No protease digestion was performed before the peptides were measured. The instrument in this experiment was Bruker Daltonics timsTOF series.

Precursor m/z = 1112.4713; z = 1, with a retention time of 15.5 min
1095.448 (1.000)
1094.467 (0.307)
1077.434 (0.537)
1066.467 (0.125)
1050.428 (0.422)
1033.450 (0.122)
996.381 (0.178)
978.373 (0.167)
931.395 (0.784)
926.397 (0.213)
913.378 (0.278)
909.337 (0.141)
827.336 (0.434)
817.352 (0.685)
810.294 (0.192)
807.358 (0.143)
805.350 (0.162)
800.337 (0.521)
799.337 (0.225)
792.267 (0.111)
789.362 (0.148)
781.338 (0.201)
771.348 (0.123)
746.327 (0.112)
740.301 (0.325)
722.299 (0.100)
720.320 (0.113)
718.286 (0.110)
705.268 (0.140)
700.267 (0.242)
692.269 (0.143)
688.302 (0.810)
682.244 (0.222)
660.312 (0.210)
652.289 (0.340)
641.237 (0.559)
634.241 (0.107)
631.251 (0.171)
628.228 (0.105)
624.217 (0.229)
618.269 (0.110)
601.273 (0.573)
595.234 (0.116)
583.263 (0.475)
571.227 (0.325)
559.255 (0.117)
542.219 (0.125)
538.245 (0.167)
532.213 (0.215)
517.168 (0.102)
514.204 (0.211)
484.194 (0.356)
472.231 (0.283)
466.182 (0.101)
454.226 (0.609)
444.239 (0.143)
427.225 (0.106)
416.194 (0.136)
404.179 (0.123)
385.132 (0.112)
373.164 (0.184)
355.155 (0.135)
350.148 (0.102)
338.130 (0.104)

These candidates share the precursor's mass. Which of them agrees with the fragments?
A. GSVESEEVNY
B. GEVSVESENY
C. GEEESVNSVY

GEVSVESENY, option B.

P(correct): 0.99
Ion assignments:
373.164: b4
444.239: a5
454.226: b5-H2O
472.231: b5
583.263: b6-H2O
601.273: b6
624.217: y5-NH3
641.237: y5
660.312: a7
688.302: b7
722.299: y6-H2O
740.301: y6
789.362: a8
799.337: b8-H2O
810.294: y7-NH3
817.352: b8
827.336: y7
909.337: y8-NH3
913.378: b9-H2O
926.397: y8
931.395: b9
1094.467: p-H2O
1095.448: p-NH3